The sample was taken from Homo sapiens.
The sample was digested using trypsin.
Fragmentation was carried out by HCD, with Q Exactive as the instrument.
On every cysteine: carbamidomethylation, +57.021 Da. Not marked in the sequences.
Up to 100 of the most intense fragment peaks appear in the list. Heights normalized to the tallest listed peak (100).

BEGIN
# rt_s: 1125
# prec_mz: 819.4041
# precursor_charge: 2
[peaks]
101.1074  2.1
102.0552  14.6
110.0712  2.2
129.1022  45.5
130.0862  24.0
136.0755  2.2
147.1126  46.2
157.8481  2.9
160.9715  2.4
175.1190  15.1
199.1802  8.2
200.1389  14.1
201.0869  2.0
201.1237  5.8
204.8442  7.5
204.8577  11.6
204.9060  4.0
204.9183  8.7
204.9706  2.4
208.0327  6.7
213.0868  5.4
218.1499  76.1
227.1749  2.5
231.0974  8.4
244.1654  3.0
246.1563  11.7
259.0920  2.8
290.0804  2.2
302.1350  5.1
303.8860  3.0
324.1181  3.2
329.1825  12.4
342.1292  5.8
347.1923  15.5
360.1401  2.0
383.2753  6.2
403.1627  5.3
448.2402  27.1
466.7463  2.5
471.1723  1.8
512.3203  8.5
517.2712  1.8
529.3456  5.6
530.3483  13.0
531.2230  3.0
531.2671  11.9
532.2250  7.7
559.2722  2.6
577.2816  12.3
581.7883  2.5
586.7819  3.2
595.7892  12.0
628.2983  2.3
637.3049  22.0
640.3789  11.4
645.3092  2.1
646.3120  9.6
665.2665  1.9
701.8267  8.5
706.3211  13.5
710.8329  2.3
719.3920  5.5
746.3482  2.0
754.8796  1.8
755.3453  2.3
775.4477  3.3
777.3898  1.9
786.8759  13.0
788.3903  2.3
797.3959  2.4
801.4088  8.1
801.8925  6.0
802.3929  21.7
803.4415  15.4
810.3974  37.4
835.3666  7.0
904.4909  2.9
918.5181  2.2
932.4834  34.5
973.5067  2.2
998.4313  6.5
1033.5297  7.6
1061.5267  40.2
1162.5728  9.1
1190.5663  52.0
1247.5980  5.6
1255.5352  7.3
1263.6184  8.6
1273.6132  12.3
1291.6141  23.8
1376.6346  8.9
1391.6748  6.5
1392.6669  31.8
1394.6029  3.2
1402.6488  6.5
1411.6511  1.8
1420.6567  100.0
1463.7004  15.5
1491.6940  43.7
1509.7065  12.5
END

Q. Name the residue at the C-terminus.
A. The residue is lysine (K).

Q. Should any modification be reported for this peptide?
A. No, there is none to report.

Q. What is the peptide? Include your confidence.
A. LLREQYEEETEAK, 0.99

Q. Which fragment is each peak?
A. 147.1126 = y1, 218.1499 = y2, 347.1923 = y3, 448.2402 = y4, 577.2816 = y5, 706.3211 = y6, 835.3666 = y7, 998.4313 = y8, 1255.5352 = y10, 227.1749 = b2, 383.2753 = b3, 512.3203 = b4, 640.3789 = b5, 803.4415 = b6, 932.4834 = b7, 466.7463 = b7++, 1061.5267 = b8, 531.2671 = b8++, 1190.5663 = b9, 595.7892 = b9++, 1291.6141 = b10, 646.3120 = b10++, 1420.6567 = b11, 710.8329 = b11++, 1491.6940 = b12, 746.3482 = b12++, 129.1022 = y1-H2O, 130.0862 = y1-NH3, 200.1389 = y2-H2O, 201.1237 = y2-NH3, 329.1825 = y3-H2O, 559.2722 = y5-H2O, 1394.6029 = y11-NH3, 586.7819 = b9-H2O++, 1273.6132 = b10-H2O, 637.3049 = b10-H2O++, 1402.6488 = b11-H2O, 701.8267 = b11-H2O++, 199.1802 = a2, 775.4477 = a6, 904.4909 = a7, 1033.5297 = a8, 1162.5728 = a9, 1263.6184 = a10, 1392.6669 = a11, 1463.7004 = a12, 810.3974 = precursor-H2O++, 201.0869 = EA internal, 213.0868 = ET-H2O internal, 231.0974 = ET internal, 259.0920 = EE internal, 302.1350 = TEA internal, 342.1292 = EET-H2O internal, 360.1401 = EET internal, 101.1074 = immonium K, 102.0552 = immonium E, 136.0755 = immonium Y

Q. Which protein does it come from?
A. Myosin-6 (MYH6, P13533), residues 1344 to 1356 (shared; other genes: 1).

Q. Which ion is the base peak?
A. The identity of the m/z 1420.6567 peak is b11: the first 11 residues (LLREQYEEETE), charge 1+.

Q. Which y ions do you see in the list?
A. y1, y2, y3, y4, y5, y6, y7, y8 and y10.

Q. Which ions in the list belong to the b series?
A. b2, b3, b4, b5, b6, b7, b8, b9, b10, b11 and b12.